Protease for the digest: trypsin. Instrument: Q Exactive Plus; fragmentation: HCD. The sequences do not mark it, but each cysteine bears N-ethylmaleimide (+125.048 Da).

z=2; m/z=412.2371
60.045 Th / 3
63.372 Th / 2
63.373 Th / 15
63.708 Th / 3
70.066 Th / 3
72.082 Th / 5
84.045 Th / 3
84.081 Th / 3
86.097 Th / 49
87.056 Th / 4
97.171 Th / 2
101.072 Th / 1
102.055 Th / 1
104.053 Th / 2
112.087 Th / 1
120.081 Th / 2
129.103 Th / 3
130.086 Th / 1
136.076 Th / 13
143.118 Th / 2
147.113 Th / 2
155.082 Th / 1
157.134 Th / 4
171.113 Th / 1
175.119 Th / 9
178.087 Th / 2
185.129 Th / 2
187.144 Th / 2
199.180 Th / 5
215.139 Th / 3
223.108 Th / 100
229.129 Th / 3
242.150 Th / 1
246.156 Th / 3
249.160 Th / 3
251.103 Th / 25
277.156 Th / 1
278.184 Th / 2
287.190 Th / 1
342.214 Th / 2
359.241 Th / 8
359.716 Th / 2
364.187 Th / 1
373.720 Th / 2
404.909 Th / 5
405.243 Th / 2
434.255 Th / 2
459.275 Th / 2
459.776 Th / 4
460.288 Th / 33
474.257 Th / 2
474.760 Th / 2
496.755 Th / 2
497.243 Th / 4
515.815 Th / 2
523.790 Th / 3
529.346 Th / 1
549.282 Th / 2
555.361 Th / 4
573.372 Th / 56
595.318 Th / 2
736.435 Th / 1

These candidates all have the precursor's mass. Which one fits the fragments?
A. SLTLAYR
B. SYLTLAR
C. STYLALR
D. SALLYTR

B, which is SYLTLAR. Compare the matched b and y ions: 2 for A, 9 for B, 3 for C and 2 for D.

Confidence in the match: 0.99
Peak assignments: 60.05 [a1], 86.10 [immonium L/I], 112.09 [immonium R-NH3], 136.08 [immonium Y], 157.13 [internal LA-CO], 175.12 [y1], 185.13 [internal LA], 187.14 [internal LT-CO], 215.14 [internal LT], 223.11 [a2], 229.13 [y2-NH3], 246.16 [y2], 249.16 [internal YL-CO], 251.10 [b2], 277.16 [internal YL], 278.18 [y5-H2O(2+)], 287.19 [y5(2+)], 342.21 [y3-NH3], 359.24 [y3], 359.72 [y6-H2O(2+)], 364.19 [b3], 460.29 [y4], 555.36 [y5-H2O], 573.37 [y5], 736.44 [y6]